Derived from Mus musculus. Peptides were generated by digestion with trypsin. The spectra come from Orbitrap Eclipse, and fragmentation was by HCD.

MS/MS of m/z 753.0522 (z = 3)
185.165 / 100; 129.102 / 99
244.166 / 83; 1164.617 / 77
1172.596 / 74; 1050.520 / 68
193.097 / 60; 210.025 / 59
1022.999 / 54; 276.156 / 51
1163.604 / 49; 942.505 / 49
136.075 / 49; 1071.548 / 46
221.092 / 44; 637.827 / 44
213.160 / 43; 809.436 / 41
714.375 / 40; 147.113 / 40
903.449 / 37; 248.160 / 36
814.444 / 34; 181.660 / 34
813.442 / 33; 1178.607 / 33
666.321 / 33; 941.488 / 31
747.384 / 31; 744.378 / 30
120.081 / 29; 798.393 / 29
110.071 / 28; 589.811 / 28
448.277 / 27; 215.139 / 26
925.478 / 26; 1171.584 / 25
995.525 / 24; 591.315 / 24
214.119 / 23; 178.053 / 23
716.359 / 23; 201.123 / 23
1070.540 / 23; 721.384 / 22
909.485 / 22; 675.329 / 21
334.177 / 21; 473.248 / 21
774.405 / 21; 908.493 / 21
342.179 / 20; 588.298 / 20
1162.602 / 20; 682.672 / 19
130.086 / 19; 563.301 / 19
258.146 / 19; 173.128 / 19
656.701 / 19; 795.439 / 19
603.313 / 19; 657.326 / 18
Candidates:
* LVSNHSLH[+57.0215]ETSSVFVDSLTK - 35%
* LVSNH[+57.0215]SLHETSSVFVDSLTK - 35%
The fragments leave the site open.
Observed mass: 2256.135 Da
Peak identities for the first candidate: {"147.113": "y1 +K", "248.160": "y2 +T", "448.277": "y4 +SL", "563.301": "y5 +D", "809.436": "y7 +FV", "908.493": "y8 +V", "995.525": "y9 +S", "1022.999": "y18++", "213.160": "b2 +LV", "276.156": "b5++ +SNH", "473.248": "b8++ +SLH[+57.0215]", "588.298": "b10++ +ET", "675.329": "b12++ +SS", "798.393": "b14++ +VF", "129.102": "y1-H2O", "130.086": "y1-NH3", "666.321": "b12-H2O++", "185.165": "a2", "747.384": "precursor-NH3+++", "334.177": "internal SVF", "110.071": "immonium H", "120.081": "immonium F"}